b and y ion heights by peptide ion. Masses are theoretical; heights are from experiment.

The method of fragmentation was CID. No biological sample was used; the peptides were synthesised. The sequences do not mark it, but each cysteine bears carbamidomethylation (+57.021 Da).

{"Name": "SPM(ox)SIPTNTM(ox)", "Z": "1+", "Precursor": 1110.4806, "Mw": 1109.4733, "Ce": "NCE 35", "data": [[532.244, 40, "b5+"], [579.244, 1000, "y5+"], [692.328, 20, "y6+"], [730.344, 20, "b7+"], [779.360, 20, "y7+"], [844.387, 20, "b8+"], [926.396, 40, "y8+"], [945.435, 40, "b9+"]]}

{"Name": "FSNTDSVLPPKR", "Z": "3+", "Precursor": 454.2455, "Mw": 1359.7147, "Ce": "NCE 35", "data": [[175.119, 40, "y1+"], [235.108, 220, "b2+"], [249.163, 90, "y4++"], [303.214, 20, "y2+"], [305.705, 30, "y5++"], [349.151, 20, "b3+"], [355.240, 30, "y6++"], [398.756, 160, "y7++"], [400.267, 100, "y3+"], [497.319, 290, "y4+"], [506.793, 300, "y9++"], [563.814, 1000, "y10++"], [565.225, 60, "b5+"], [607.330, 910, "y11++"], [610.404, 70, "y5+"], [652.257, 20, "b6+"], [751.326, 50, "b7+"], [796.504, 10, "y7+"]]}

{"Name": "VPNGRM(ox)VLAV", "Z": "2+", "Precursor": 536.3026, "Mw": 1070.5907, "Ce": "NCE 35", "data": [[189.123, 81, "y2+"], [197.128, 16, "b2+"], [302.207, 32, "y3+"], [336.168, 65, "b6++"], [385.703, 48, "b7++"], [401.276, 48, "y4+"], [438.242, 32, "y8++"], [442.245, 323, "b8++"], [477.763, 1000, "b9++"], [486.768, 952, "y9++"], [524.294, 32, "b5+"], [671.329, 48, "b6+"], [761.434, 48, "y7+"], [770.398, 97, "b7+"], [875.477, 97, "y8+"], [883.482, 258, "b8+"], [954.519, 65, "b9+"], [972.530, 16, "y9+"]]}

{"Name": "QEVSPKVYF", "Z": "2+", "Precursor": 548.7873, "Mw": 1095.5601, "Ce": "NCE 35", "data": [[166.086, 143, "y1+"], [258.108, 95, "b2+"], [329.150, 333, "y2+"], [357.177, 95, "b3+"], [420.237, 95, "y7++"], [428.218, 95, "y3+"], [466.248, 95, "b8++"], [653.366, 1000, "y5+"], [740.398, 476, "y6+"], [768.425, 48, "b7+"], [839.466, 286, "y7+"], [931.488, 95, "b8+"]]}